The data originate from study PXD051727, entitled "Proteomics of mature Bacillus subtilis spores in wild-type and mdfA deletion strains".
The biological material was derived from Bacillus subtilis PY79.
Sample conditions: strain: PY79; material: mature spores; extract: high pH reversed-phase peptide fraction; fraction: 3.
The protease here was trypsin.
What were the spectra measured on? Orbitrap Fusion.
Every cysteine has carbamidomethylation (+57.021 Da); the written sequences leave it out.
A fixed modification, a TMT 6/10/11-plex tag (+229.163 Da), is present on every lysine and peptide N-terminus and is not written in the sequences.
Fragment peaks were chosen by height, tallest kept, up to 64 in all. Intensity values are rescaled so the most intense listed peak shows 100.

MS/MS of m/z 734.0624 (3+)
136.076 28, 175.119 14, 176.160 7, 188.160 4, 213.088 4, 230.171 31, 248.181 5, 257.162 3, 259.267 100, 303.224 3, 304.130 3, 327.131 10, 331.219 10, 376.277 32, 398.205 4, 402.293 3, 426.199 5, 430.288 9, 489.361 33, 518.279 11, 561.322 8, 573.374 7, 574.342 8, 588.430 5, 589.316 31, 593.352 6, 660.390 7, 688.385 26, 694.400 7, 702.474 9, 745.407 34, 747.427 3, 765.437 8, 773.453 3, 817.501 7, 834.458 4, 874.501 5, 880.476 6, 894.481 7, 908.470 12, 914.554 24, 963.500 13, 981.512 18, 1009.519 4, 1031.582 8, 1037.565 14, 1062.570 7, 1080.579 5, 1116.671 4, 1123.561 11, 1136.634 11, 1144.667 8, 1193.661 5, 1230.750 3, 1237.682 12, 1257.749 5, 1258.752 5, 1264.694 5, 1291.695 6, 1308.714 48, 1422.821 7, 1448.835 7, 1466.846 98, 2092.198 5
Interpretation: SSNAVGYTNYPDNVIK - 99%
Modified residues: only the fixed ones
Formula: C92[13C]8H156N22[15N]2O31
Calculated monoisotopic mass: 2199.1577 Da
Error: +3.5 ppm
Explained intensity: 39%
Taxon: Bacillus subtilis
Observed mass: 2199.165 Da
Order not shown by the fragments: S1-N3
Peak labels:
136.076 28 [imm Y], 175.119 14 [n/a], 176.160 7 [n/a], 188.160 4 [n/a], 213.088 4 [n/a], 230.171 31 [tag ion], 248.181 5 [n/a], 257.162 3 [n/a], 259.267 100 [n/a], 303.224 3 [n/a], 304.130 3 [n/a], 327.131 10 [internal-PDN], 331.219 10 [n/a], 376.277 32 [y1], 398.205 4 [n/a], 402.293 3 [n/a], 426.199 5 [internal-PDNV], 430.288 9 [n/a], 489.361 33 [y2], 518.279 11 [b3], 561.322 8 [a4], 573.374 7 [n/a], 574.342 8 [n/a], 588.430 5 [y3], 589.316 31 [b4], 593.352 6 [n/a], 660.390 7 [a5], 688.385 26 [b5], 694.400 7 [n/a], 702.474 9 [y4], 745.407 34 [b6], 747.427 3 [n/a], 765.437 8 [n/a], 773.453 3 [n/a], 817.501 7 [y5], 834.458 4 [n/a], 874.501 5 [n/a], 880.476 6 [a7], 894.481 7 [n/a], 908.470 12 [b7], 914.554 24 [y6], 963.500 13 [n/a], 981.512 18 [n/a], 1009.519 4 [b8], 1031.582 8 [n/a], 1037.565 14 [n/a], 1062.570 7 [n/a], 1080.579 5 [n/a], 1116.671 4 [n/a], 1123.561 11 [b9], 1136.634 11 [n/a], 1144.667 8 [n/a], 1193.661 5 [n/a], 1230.750 3 [n/a], 1237.682 12 [n/a], 1257.749 5 [n/a], 1258.752 5 [n/a], 1264.694 5 [n/a], 1291.695 6 [n/a], 1308.714 48 [n/a], 1422.821 7 [n/a], 1448.835 7 [n/a], 1466.846 98 [n/a], 2092.198 5 [n/a]